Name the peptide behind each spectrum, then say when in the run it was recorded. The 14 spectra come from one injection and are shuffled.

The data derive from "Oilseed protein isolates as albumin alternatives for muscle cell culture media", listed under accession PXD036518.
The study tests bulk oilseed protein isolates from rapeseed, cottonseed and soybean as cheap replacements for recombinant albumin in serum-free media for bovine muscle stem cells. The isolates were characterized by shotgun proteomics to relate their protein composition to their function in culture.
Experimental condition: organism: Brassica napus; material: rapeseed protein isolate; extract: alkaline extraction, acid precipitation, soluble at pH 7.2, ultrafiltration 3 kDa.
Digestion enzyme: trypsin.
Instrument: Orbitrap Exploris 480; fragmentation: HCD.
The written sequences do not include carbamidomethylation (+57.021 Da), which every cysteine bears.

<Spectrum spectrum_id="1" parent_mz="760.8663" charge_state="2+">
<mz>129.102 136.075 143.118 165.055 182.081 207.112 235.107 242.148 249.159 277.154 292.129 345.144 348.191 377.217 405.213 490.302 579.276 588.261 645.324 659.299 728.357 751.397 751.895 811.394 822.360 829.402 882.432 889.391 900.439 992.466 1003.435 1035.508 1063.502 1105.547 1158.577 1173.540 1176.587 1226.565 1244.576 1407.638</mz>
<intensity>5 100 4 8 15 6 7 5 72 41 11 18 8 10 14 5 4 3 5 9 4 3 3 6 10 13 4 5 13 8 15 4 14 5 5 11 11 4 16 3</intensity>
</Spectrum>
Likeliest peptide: IYAGINEDKTAYY [firm, 99%]
Labelled peaks:
y1 +Y: 182.081
y2 +Y: 345.144
y5 +KTA: 645.324
y7 +ED: 889.391
y8 +N: 1003.435
y10 +GI: 1173.540
y11 +A: 1244.576
y12 +Y: 1407.638
b2 +IY: 277.154
b3 +A: 348.191
b4 +G: 405.213
b10: 1105.547
b11 +A: 1176.587
y11-H2O: 1226.565
b11-H2O: 1158.577
a2: 249.159
a4: 377.217
internal YA-CO: 207.112
internal YA: 235.107
internal AGI: 242.148
internal YAG: 292.129
Y immonium: 136.075
Elution time: 44.6 minutes

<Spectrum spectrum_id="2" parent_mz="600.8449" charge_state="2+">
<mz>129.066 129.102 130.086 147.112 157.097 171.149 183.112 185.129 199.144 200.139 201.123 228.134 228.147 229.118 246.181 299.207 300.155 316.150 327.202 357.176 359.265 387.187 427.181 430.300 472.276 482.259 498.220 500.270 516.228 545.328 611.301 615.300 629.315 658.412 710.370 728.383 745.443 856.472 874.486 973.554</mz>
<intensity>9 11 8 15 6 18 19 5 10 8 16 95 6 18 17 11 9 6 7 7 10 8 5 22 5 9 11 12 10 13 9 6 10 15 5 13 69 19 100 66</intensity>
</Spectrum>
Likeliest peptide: AGVVESLDALVK [firm, 99%]
Labelled peaks:
y1 +K: 147.112
y2 +V: 246.181
y3 +L: 359.265
y4 +A: 430.300
y5 +D: 545.328
y6 +L: 658.412
y7 +S: 745.443
y8 +E: 874.486
y9 +V: 973.554
b2 +AG: 129.066
b3 +V: 228.134
b4 +V: 327.202
y1-H2O: 129.102
y1-NH3: 130.086
y8-H2O: 856.472
a3: 200.139
a4: 299.207
internal GV: 157.097
internal VV-CO: 171.149
internal SL-H2O: 183.112
internal AL: 185.129
internal VV: 199.144
internal SL: 201.123
internal VE: 229.118
internal LDA: 300.155
internal VES: 316.150
internal SLDA: 387.187
Elution time: 54.6 minutes

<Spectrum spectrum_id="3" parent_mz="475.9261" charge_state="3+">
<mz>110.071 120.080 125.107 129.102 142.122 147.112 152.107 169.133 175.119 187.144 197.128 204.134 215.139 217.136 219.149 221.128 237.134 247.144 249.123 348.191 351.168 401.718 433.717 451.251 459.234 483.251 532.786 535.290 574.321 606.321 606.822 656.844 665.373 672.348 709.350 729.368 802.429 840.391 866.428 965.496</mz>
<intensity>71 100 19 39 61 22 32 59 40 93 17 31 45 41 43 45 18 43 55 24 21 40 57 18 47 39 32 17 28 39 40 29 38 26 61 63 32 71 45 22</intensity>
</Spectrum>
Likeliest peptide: LTFVVHGHALM(+15.99)GK [firm, 99%]
Labelled peaks:
y1 +K: 147.112
y2 +G: 204.134
y3 +M(+15.99): 351.168
y5 +AL: 535.290
y6 +H: 672.348
y7 +G: 729.368
y8 +H: 866.428
y8 2+: 433.717
y9 +V: 965.496
y9 2+: 483.251
y10 2+ +V: 532.786
y11 2+ +F: 606.321
y12 2+ +T: 656.844
b2 +LT: 215.139
y1-H2O: 129.102
y7-CH4SO: 665.373
y8-CH4SO: 802.429
y8-CH4SO 2+: 401.718
y9-CH4SO 2+: 451.251
y11-CH4SO 2+: 574.321
b2-H2O: 197.128
a2: 187.144
internal FV-CO: 219.149
internal TF-CO: 221.128
internal VH: 237.134
internal FV: 247.144
internal TF: 249.123
internal TFV: 348.191
H immonium: 110.071
F immonium: 120.080
y11 2+ M+1: 606.822
Elution time: 35.5 minutes

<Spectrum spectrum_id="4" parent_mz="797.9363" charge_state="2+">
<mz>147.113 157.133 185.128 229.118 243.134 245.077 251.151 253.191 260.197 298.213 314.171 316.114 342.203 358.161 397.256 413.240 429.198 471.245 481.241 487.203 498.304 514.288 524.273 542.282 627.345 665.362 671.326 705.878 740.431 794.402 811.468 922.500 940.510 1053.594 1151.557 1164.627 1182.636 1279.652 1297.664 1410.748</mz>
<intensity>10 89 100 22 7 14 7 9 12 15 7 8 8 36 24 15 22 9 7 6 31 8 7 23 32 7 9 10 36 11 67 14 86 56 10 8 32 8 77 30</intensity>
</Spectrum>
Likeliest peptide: ALLDELEALETHLK [firm, 99%]
Labelled peaks:
y1 +K: 147.113
y2 +L: 260.197
y3 +H: 397.256
y4 +T: 498.304
y5 +E: 627.345
y6 +L: 740.431
y7 +A: 811.468
y8 +E: 940.510
y9 +L: 1053.594
y10 +E: 1182.636
y11 +D: 1297.664
y12 +L: 1410.748
y12 2+: 705.878
b2 +AL: 185.128
b3 +L: 298.213
b4 +D: 413.240
b5 +E: 542.282
y8-H2O: 922.500
y10-H2O: 1164.627
y11-H2O: 1279.652
b5-H2O: 524.273
a2: 157.133
a5: 514.288
internal LD: 229.118
internal EL: 243.134
internal DE: 245.077
internal HL: 251.151
internal LEA: 314.171
internal LLD: 342.203
internal LDE: 358.161
internal LLDE: 471.245
internal LETH: 481.241
internal DELE: 487.203
Elution time: 63.3 minutes

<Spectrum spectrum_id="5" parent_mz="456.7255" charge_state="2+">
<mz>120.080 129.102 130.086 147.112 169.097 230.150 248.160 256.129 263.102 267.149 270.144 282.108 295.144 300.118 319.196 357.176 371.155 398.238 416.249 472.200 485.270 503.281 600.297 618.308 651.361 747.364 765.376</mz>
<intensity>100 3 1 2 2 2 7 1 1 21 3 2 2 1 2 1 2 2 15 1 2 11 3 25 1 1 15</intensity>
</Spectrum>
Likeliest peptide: FFDSPATK [firm, 99%]
Labelled peaks:
y1 +K: 147.112
y2 +T: 248.160
y3 +A: 319.196
y4 +P: 416.249
y5 +S: 503.281
y6 +D: 618.308
y7 +F: 765.376
b2 +FF: 295.144
y1-H2O: 129.102
y1-NH3: 130.086
y2-H2O: 230.150
y4-H2O: 398.238
y5-H2O: 485.270
y6-H2O: 600.297
y7-H2O: 747.364
a2: 267.149
internal PA: 169.097
internal SPA: 256.129
internal FD: 263.102
internal PAT: 270.144
internal DSP-H2O: 282.108
internal DSP: 300.118
internal SPAT: 357.176
internal DSPA: 371.155
F immonium: 120.080
Elution time: 38.0 minutes

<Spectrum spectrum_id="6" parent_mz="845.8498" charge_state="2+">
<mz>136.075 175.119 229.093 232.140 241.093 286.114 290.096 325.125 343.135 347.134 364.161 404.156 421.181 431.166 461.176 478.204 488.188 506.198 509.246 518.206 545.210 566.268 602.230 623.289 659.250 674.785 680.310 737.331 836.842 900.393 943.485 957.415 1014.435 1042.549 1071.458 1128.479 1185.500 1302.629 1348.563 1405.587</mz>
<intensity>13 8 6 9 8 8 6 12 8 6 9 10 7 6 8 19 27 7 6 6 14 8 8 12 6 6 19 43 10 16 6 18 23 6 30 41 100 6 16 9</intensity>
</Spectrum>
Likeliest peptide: GGGGGGYGGGGGYGGGGGGYGR [firm, 99%]
Labelled peaks:
y1 +R: 175.119
y2 +G: 232.140
y5 +GGY: 509.246
y6 +G: 566.268
y7 +G: 623.289
y8 +G: 680.310
y9 +G: 737.331
y10 +Y: 900.393
y11 +G: 957.415
y12 +G: 1014.435
y13 +G: 1071.458
y14 +G: 1128.479
y15 +G: 1185.500
y16 +Y: 1348.563
y16 2+: 674.785
y17 +G: 1405.587
b4: 229.093
b5 +G: 286.114
b6 +G: 343.135
b7 +Y: 506.198
b6-H2O: 325.125
b7-H2O: 488.188
b8-H2O: 545.210
b9-H2O: 602.230
b10-H2O: 659.250
a7: 478.204
p-H2O 2+: 836.842
Y immonium: 136.075
Elution time: 32.8 minutes

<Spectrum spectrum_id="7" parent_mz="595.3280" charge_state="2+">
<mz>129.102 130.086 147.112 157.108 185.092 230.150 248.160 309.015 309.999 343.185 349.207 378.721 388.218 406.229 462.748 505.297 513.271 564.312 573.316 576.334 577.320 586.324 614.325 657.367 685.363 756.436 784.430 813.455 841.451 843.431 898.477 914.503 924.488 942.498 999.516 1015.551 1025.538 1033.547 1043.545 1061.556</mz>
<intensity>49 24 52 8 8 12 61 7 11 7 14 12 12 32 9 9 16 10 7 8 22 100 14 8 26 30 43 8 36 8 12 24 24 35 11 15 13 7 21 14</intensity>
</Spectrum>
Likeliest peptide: RKAEEAVGTTK [firm, 99%]
Labelled peaks:
y1 +K: 147.112
y2 +T: 248.160
y3 +T: 349.207
y4 +G: 406.229
y5 +V: 505.297
y6 +A: 576.334
y10: 1033.547
b5: 614.325
b6 +A: 685.363
b6 2+: 343.185
b7 +V: 784.430
b8 +G: 841.451
b9 +T: 942.498
b10 +T: 1043.545
y1-H2O: 129.102
y1-NH3: 130.086
y2-H2O: 230.150
y4-H2O: 388.218
b9-H2O: 924.488
b9-H2O 2+: 462.748
b10-H2O: 1025.538
b10-H2O 2+: 513.271
a6: 657.367
a7: 756.436
a8: 813.455
a9: 914.503
a10: 1015.551
p-H2O 2+: 586.324
Elution time: 16.0 minutes

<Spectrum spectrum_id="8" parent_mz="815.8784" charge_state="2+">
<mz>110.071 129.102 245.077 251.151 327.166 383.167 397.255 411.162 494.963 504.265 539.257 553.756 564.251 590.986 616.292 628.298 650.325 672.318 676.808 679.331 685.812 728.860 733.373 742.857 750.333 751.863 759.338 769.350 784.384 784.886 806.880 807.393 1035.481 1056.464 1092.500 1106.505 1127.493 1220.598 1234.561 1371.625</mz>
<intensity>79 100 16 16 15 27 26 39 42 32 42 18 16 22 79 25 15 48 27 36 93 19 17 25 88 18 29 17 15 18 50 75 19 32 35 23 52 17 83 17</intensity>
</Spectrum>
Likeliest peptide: SGEHKTEESAAKDEL [firm, 99%]
Labelled peaks:
y4: 504.265
y7 +SAA: 733.373
y10 +TEE: 1092.500
y11 +K: 1220.598
y12 2+ +H: 679.331
b4: 411.162
b5 +K: 539.257
b7 +TE: 769.350
b10 +ESA: 1056.464
b11 +A: 1127.493
b11 2+: 564.251
b12 2+ +K: 628.298
b13 2+ +D: 685.812
b14 2+ +E: 750.333
b13-H2O 2+: 676.808
a4: 383.167
p-H2O 2+: 806.880
internal DE: 245.077
H immonium: 110.071
Elution time: 30.2 minutes

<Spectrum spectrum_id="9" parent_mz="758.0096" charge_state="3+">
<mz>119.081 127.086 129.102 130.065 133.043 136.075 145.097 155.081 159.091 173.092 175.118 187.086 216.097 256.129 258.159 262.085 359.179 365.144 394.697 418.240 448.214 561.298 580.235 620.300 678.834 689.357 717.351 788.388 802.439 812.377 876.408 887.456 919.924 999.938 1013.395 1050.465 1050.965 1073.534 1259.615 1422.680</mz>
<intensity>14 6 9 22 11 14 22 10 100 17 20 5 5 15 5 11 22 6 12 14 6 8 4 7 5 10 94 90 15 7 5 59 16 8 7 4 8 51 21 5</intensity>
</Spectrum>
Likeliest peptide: ATTCSQSNYWWVAPSDKDR [firm, 99%]
Labelled peaks:
y1 +R: 175.118
y3 +KD: 418.240
y5 +SD: 620.300
y6 +P: 717.351
y6 2+: 359.179
y7 +A: 788.388
y7 2+: 394.697
y8 +V: 887.456
y9 +W: 1073.534
y10 +W: 1259.615
y11 +Y: 1422.680
y13 2+ +SN: 812.377
y14 2+ +Q: 876.408
y15 2+ +S: 919.924
y16 2+ +C: 999.938
y17 2+ +T: 1050.465
b2 +AT: 173.092
b9: 1013.395
b2-H2O: 155.081
b3-H2O: 256.129
a2: 145.097
internal SQ: 216.097
internal TC: 262.085
internal SNY: 365.144
C(cam) immonium: 133.043
Y immonium: 136.075
W immonium: 159.091
y17 2+ M+1: 1050.965
Another precursor seems to contribute: KEEVKVEVEDGNILQISGER, charge 3, m/z 757.73; its peaks: y4 448.214, y5 561.298, y6 689.357, y7 802.439
Elution time: 44.8 minutes

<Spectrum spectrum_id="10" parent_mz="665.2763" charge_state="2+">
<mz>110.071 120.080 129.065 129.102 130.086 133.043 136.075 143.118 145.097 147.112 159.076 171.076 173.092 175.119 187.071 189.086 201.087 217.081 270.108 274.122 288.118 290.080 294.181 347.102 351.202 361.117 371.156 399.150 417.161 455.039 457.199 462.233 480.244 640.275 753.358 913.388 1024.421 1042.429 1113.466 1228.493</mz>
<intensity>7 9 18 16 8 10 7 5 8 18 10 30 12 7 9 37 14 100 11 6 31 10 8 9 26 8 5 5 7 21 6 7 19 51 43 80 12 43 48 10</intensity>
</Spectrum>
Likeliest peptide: TDAECLCEGFK [firm, 99%]
Labelled peaks:
y1 +K: 147.112
y2 +F: 294.181
y3 +G: 351.202
y4 +E: 480.244
y5 +C: 640.275
y6 +L: 753.358
y7 +C: 913.388
y7 2+: 457.199
y8 +E: 1042.429
y9 +A: 1113.466
y10 +D: 1228.493
b2 +TD: 217.081
b3 +A: 288.118
b4 +E: 417.161
y1-H2O: 129.102
y1-NH3: 130.086
y4-H2O: 462.233
y8-H2O: 1024.421
b3-H2O: 270.108
b4-H2O: 399.150
a2: 189.086
internal DA-CO: 159.076
internal AE-CO: 173.092
internal DA: 187.071
internal AE: 201.087
internal CL: 274.122
internal EC: 290.080
internal CEG: 347.102
internal AEC: 361.117
F immonium: 120.080
C(cam) immonium: 133.043
Elution time: 41.1 minutes

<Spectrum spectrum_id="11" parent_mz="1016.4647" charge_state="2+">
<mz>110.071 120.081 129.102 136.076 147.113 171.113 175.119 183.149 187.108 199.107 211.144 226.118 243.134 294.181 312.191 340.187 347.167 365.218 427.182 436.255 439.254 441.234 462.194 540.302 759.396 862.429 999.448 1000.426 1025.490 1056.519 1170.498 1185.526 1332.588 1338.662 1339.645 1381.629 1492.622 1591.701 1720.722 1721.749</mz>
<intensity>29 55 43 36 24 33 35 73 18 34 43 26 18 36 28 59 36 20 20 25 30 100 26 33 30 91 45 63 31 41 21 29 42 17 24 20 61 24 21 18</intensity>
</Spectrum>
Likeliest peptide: TPIEVCFCYPDVDAAFK [firm, 99%]
Labelled peaks:
y1 +K: 147.113
y2 +F: 294.181
y3 +A: 365.218
y4 +A: 436.255
y8: 862.429
y9 +Y: 1025.490
y10 +C: 1185.526
y11 +F: 1332.588
y12 +C: 1492.622
y13 +V: 1591.701
y14 +E: 1720.722
b2 +TP: 199.107
b3 +I: 312.191
b4 +E: 441.234
b5 +V: 540.302
b9: 1170.498
y1-H2O: 129.102
a2: 171.113
internal PI-CO: 183.149
internal PI: 211.144
internal IE: 243.134
internal PIE: 340.187
internal PDVD: 427.182
internal PIEV: 439.254
F immonium: 120.081
Y immonium: 136.076
Elution time: 61.1 minutes

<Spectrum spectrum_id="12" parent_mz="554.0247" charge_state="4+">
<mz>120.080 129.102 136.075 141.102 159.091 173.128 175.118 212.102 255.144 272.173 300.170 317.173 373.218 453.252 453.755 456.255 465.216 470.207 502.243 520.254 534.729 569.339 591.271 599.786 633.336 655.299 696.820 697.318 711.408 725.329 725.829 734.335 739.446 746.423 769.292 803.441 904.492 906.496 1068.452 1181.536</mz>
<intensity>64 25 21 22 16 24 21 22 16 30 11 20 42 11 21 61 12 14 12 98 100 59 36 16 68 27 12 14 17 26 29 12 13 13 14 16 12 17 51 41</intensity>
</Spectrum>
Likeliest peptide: LWHSHDYEIQTGLLM(+15.99)TPR [firm, 99%]
Labelled peaks:
y1 +R: 175.118
y2 +P: 272.173
y3 +T: 373.218
y4 +M(+15.99): 520.254
y5 +L: 633.336
y5 2+: 317.173
y6 +L: 746.423
y7 +G: 803.441
y8 +T: 904.492
b2 +LW: 300.170
b7 2+: 470.207
b8 +E: 1068.452
b8 2+: 534.729
b9 +I: 1181.536
b9 2+: 591.271
b10 2+ +Q: 655.299
b12 2+ +TG: 734.335
y2-NH3: 255.144
y4-CH4SO: 456.255
y4-H2O: 502.243
y5-CH4SO: 569.339
y7-CH4SO: 739.446
b11-H2O 2+: 696.820
b12-H2O 2+: 725.329
Y immonium: 136.075
W immonium: 159.091
b11-H2O 2+ M+1: 697.318
b12-H2O 2+ M+1: 725.829
Elution time: 45.7 minutes

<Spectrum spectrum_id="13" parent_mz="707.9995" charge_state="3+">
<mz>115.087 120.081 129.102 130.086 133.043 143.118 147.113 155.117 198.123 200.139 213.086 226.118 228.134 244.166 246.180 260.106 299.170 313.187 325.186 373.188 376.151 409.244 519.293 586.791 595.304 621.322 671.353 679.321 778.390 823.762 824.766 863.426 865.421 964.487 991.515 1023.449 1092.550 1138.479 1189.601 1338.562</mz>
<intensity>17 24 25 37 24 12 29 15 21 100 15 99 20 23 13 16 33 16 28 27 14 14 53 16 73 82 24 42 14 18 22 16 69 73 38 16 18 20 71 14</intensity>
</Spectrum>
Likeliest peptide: VAQLCVLAEDCNQPDYVK [firm, 99%]
Labelled peaks:
y1 +K: 147.113
y2 +V: 246.180
y3 +Y: 409.244
y5 +PD: 621.322
y7 +NQ: 863.426
y8 +C: 1023.449
y9 +D: 1138.479
y11 +AE: 1338.562
b3 +VAQ: 299.170
b6 +LCV: 671.353
y1-H2O: 129.102
y1-NH3: 130.086
a2: 143.118
internal AQL: 313.187
internal LCV: 373.188
internal PDY: 376.151
C(cam) immonium: 133.043
Elution time: 49.6 minutes

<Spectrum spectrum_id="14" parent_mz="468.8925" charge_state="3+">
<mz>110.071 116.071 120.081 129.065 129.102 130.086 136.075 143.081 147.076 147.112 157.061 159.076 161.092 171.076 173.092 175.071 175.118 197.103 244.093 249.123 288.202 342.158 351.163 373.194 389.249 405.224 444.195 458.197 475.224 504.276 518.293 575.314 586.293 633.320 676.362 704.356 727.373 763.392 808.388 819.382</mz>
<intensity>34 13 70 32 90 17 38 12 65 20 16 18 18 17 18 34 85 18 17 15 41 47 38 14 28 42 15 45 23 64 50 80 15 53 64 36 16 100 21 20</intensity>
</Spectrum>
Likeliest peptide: GREDKDADETLR [firm, 99%]
Labelled peaks:
y1 +R: 175.118
y2 +L: 288.202
y3 +T: 389.249
y4 +E: 518.293
y5 +D: 633.320
y6 +A: 704.356
y7 +D: 819.382
b4: 458.197
b5 +K: 586.293
b6 2+ +D: 351.163
b8 2+ +AD: 444.195
b2-NH3: 197.103
b6-H2O 2+: 342.158
Elution time: 16.2 minutes